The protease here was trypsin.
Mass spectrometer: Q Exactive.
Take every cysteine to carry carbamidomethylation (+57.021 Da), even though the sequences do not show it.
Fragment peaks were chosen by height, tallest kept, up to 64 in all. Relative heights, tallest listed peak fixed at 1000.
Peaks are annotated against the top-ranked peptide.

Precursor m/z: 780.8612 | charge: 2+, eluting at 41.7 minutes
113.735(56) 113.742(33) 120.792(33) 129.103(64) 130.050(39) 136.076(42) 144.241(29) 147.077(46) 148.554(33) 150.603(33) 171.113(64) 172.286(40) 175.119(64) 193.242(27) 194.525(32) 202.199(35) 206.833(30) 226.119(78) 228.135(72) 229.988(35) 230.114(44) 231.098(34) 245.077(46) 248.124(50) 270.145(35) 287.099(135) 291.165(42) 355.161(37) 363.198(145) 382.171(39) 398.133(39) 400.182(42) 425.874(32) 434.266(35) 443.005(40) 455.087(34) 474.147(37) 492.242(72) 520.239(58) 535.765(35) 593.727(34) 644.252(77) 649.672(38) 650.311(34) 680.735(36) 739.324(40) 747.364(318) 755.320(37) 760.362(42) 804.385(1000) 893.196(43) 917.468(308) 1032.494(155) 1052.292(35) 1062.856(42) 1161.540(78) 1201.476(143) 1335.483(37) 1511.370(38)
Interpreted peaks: 175.119 -> y(1), 363.198 -> y(3), 492.242 -> y(4), 650.311 -> y(6), 747.364 -> y(7), 804.385 -> y(8), 917.468 -> y(9), 1032.494 -> y(10), 1161.540 -> y(11), 171.113 -> b(2), 228.135 -> b(3), 400.182 -> b(5), 644.252 -> b(7), 382.171 -> b(5)-18, 739.324 -> b(8)-18, 245.077 -> int(DE), 287.099 -> int(GGGD)
Sequence: LGGGDEDLGPSAESTR (0.99)
Modifications: none
Formula: C62H101N19O28
Monoisotopic mass: 1559.7063 Da
Precursor error: +1.0 ppm
Intensity explained: 60%
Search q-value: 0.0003
Precursor neutral mass: 1559.708 Da
Order not fixed by the main ion series: L1-G2, G4-D5, S11-A12, S14-T15